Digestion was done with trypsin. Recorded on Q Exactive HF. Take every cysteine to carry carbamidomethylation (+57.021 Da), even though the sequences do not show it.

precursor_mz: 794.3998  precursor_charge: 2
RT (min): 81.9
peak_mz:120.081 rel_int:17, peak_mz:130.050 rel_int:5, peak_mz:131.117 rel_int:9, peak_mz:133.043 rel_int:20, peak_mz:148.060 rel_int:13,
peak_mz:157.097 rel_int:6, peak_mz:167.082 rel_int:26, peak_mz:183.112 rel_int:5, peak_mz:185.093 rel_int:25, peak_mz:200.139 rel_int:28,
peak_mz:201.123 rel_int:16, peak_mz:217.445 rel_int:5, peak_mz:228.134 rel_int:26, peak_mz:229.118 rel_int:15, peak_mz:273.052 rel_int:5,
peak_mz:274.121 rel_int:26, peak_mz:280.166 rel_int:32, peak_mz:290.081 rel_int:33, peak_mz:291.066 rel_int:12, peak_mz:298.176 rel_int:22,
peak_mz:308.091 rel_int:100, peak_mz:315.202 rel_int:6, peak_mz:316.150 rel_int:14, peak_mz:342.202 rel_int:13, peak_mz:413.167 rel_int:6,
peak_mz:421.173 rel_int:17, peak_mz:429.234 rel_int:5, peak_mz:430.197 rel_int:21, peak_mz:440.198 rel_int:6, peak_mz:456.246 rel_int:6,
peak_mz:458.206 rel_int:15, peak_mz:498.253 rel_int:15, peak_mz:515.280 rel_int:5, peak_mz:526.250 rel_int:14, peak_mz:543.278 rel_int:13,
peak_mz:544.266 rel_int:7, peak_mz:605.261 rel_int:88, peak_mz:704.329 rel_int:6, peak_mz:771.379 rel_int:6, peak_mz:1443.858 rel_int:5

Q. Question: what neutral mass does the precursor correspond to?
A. Subtract 1.00728 from the m/z and multiply the result by 2: 1586.785 Da.

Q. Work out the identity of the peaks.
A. y1 = 148.060, y2 = 308.091, y3 = 421.173, y5 = 605.261, y6 = 704.329, b2 = 228.134, b4 = 430.197, b5 = 543.278, y1-H2O = 130.050, y2-H2O = 290.081, b4-NH3 = 413.167, b5-NH3 = 526.250, a2 = 200.139, a5 = 515.280, int PS-CO = 157.097, int PS-H2O = 167.082, int LS-H2O = 183.112, int PS = 185.093, int LS = 201.123, int DL = 229.118, int LC = 274.121, int PSL-H2O = 280.166, int PSL = 298.176, int LSD = 316.150, int DLI = 342.202, int LSDL = 429.234, int PSLC = 458.206, immonium C(cam) = 133.043

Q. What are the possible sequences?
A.
* NLSDLIDLVPSLCE (secure)

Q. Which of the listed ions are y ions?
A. y1, y2, y3, y5 and y6.

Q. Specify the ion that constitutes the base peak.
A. What appears at m/z 308.091 is y2, namely the last 2 residues (CE), charge 1+.

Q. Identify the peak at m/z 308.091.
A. You are looking at y2 at m/z 308.091, which corresponds to the last 2 residues (CE), charge 1+.